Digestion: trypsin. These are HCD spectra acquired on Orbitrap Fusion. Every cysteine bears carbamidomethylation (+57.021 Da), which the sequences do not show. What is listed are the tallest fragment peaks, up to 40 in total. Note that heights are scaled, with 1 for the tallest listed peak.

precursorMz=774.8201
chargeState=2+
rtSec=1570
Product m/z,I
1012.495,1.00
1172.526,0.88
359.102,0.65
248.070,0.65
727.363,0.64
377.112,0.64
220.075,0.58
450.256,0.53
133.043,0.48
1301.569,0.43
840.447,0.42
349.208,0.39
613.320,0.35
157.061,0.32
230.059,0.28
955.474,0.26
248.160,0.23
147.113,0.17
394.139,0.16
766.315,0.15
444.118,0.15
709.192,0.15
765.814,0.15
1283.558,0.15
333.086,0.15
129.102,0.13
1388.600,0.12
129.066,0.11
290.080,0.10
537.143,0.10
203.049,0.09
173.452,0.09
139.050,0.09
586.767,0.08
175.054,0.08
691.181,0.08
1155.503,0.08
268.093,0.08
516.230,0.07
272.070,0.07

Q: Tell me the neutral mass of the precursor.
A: Multiplying (m/z − 1.00728) by 2 gives a neutral mass of 1547.626 Da.

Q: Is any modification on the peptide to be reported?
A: No modifications to list.

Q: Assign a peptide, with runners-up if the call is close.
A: CSECGDINYTTTK - 0.99

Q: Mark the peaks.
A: 147.113 is y1; 248.160 is y2; 349.208 is y3; 450.256 is y4; 613.320 is y5; 727.363 is y6; 840.447 is y7; 955.474 is y8; 1012.495 is y9; 1172.526 is y10; 586.767 is y10^2; 1301.569 is y11; 1388.600 is y12; 248.070 is b2; 377.112 is b3; 537.143 is b4; 709.192 is b6; 129.102 is y1-H2O; 1155.503 is y10-NH3; 1283.558 is y11-H2O; 230.059 is b2-H2O; 359.102 is b3-H2O; 691.181 is b6-H2O; 133.043 is a1; 220.075 is a2; 765.814 is p-H2O^2; 272.070 is internal EC-H2O; 290.080 is internal EC; 333.086 is internal CGD; 766.315 is p-H2O^2 M+1

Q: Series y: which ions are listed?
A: y1, y2, y3, y4, y5, y6, y7, y8, y9, y10, y11 and y12.